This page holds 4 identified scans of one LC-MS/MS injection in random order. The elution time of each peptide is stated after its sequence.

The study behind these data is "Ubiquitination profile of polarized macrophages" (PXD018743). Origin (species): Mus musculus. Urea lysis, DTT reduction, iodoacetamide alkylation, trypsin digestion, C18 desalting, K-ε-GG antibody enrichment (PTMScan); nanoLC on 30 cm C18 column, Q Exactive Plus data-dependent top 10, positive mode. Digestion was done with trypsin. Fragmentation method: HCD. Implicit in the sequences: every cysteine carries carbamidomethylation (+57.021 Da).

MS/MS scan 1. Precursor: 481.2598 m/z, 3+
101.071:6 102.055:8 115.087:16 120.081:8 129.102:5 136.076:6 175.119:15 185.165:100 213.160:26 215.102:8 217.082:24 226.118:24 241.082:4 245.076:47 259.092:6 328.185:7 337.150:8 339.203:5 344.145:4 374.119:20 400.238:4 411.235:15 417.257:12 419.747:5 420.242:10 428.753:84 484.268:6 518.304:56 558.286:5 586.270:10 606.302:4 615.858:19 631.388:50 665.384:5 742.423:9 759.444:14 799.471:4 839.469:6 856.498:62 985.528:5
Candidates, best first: {"LVDEEPQLTK(gg)R": "99%"}
Fragment assignments:
175.119	y1
417.257	y2
518.304	y3
631.388	y4
759.444	y5
856.498	y6
428.753	y6^2+
213.160	b2
328.185	b3
586.270	b5
742.423	y5-NH3
839.469	y6-NH3
419.747	y6-H2O^2+
420.242	y6-NH3^2+
484.268	y7-H2O^2+
606.302	y9-H2O^2+
185.165	a2
215.102	internal-VD
217.082	internal-DE-CO
226.118	internal-PQ
241.082	internal-EE-H2O
245.076	internal-DE
259.092	internal-EE
339.203	internal-PQL
344.145	internal-VDE
374.119	internal-DEE
101.071	imm. Q
102.055	imm. E
Elution time: 35.7 minutes

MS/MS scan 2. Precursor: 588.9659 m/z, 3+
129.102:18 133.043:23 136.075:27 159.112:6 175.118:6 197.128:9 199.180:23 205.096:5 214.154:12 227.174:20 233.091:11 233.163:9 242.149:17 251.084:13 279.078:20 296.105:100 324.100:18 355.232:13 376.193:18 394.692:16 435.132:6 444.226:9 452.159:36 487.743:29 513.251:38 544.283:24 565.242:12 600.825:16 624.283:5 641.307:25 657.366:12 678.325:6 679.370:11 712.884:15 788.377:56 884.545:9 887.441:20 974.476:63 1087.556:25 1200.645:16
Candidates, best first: {"CYQLLLSVFQHSNR": "99%"}
Fragment assignments:
175.118	y1
376.193	y3
513.251	y4
641.307	y5
788.377	y6
394.692	y6^2+
887.441	y7
444.226	y7^2+
974.476	y8
487.743	y8^2+
1087.556	y9
544.283	y9^2+
1200.645	y10
600.825	y10^2+
657.366	y11^2+
324.100	b2
452.159	b3
565.242	b4
678.325	b5
624.283	y5-NH3
712.884	y12-NH3^2+
435.132	b3-NH3
133.043	a1
296.105	a2
199.180	internal-LL-CO
214.154	internal-QL-CO
227.174	internal-LL
242.149	internal-QL
355.232	internal-QLL
136.075	imm. Y
Elution time: 73.0 minutes

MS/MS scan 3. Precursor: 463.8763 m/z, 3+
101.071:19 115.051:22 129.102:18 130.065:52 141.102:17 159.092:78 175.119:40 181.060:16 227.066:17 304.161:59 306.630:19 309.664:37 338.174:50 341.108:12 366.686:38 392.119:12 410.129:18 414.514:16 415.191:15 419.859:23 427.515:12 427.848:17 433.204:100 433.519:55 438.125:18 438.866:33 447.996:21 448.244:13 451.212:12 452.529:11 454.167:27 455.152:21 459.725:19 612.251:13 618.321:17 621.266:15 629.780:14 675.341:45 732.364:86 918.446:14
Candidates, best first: {"QDNNWGK(gg)EER": "99%"}
Fragment assignments:
175.119	y1
304.161	y2
433.204	y3
675.341	y4
338.174	y4^2+
732.364	y5
366.686	y5^2+
918.446	y6
459.725	y6^2+
415.191	y3-H2O
451.212	y6-NH3^2+
227.066	b2-NH3
341.108	b3-NH3
454.167	b4-H2O
455.152	b4-NH3
101.071	a1
159.092	imm. W
Elution time: 25.5 minutes

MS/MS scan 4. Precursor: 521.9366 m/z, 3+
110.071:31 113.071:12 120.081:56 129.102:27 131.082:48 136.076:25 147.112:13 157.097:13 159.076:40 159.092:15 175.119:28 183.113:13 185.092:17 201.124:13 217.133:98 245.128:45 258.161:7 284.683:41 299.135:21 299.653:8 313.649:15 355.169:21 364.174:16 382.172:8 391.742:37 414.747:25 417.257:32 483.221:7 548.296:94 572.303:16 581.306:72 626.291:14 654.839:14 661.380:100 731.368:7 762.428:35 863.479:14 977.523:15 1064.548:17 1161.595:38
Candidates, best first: {"ASPFPSNTTLMK(gg)R": "99%"}
Fragment assignments:
175.119	y1
417.257	y2
548.296	y3
661.380	y4
762.428	y5
863.479	y6
977.523	y7
1064.548	y8
1161.595	y9
581.306	y9^2+
654.839	y10^2+
159.076	b2
572.303	y9-H2O^2+
131.082	a2
157.097	internal-SP-CO
185.092	internal-SP
217.133	internal-PF-CO
245.128	internal-PF
299.135	internal-PSN
120.081	imm. F
Elution time: 46.5 minutes